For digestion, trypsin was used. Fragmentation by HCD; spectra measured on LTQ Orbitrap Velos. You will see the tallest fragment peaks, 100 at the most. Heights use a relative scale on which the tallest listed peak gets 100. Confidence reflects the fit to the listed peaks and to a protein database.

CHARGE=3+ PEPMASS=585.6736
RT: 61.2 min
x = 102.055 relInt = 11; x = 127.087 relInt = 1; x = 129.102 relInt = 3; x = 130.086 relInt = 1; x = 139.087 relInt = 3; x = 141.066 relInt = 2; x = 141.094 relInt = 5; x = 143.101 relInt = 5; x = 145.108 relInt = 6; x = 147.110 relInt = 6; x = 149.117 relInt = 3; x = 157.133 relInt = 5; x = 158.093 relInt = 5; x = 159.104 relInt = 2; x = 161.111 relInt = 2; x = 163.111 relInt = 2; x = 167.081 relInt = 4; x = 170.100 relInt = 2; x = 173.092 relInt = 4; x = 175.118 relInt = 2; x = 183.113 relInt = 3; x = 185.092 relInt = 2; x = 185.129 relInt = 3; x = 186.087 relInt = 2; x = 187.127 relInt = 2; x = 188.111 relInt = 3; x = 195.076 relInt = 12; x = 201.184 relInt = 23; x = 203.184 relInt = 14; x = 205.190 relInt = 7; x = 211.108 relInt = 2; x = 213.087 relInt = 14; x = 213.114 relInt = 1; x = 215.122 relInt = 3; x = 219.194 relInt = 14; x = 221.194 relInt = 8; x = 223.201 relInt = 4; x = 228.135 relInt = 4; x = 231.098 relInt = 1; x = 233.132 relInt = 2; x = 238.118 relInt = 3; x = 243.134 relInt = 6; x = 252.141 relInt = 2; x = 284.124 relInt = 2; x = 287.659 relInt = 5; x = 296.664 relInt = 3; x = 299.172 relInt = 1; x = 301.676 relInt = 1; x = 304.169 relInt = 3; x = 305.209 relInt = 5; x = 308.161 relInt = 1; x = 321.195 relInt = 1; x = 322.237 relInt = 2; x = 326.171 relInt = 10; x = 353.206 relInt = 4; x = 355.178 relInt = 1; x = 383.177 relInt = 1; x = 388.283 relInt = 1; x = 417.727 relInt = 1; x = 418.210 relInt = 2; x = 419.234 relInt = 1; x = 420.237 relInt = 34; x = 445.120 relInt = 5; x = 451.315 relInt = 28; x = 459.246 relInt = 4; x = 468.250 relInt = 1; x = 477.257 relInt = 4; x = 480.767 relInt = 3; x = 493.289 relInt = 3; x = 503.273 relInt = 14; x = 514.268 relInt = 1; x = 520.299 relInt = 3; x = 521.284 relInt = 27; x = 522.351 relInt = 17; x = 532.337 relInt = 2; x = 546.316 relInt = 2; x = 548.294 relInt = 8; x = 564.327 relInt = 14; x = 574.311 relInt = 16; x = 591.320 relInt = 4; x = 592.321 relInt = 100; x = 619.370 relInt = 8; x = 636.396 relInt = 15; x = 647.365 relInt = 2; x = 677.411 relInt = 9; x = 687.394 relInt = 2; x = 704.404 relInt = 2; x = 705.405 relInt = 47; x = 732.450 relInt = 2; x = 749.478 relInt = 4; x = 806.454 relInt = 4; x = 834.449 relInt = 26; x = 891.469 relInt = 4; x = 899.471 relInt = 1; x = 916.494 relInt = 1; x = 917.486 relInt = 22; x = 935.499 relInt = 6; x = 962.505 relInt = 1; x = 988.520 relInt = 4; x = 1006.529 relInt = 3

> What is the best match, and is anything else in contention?
1. (itraq8)-DTALETALNAK(itraq8) (very strong, 99%)

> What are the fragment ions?
592.32 (b3), 705.41 (b4), 420.24 (b1), 451.32 (y1), 521.28 (b2), 834.45 (b5), 917.49 (b6-H2O), 522.35 (y2), 574.31 (b3-H2O), 636.40 (y3), 503.27 (b2-H2O), 564.33 (a3), 213.09 (int(ET-H2O)), 102.06 (E immonium), 677.41 (a4), 619.37 (y3-NH3), 935.50 (b6), 243.13 (int(LE)), 305.21 (tag ion), 157.13 (int(AL-CO)), 158.09 (int(NA-CO)), 749.48 (y4), 173.09 (int(TA)), 228.14 (int(LN)), 988.52 (b7-H2O), 806.45 (a5), 1006.53 (b7), 493.29 (a2), 185.13 (int(AL)), 732.45 (y4-NH3), 186.09 (int(NA)), 687.39 (b4-H2O), 231.10 (int(ET)), 299.17 (int(ALN))

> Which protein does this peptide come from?
SWI/SNF-related matrix-associated actin-dependent regulator of chromatin subfamily A member 4 (Smarca4, Q8K1P7, Rattus norvegicus), residues 427 to 437.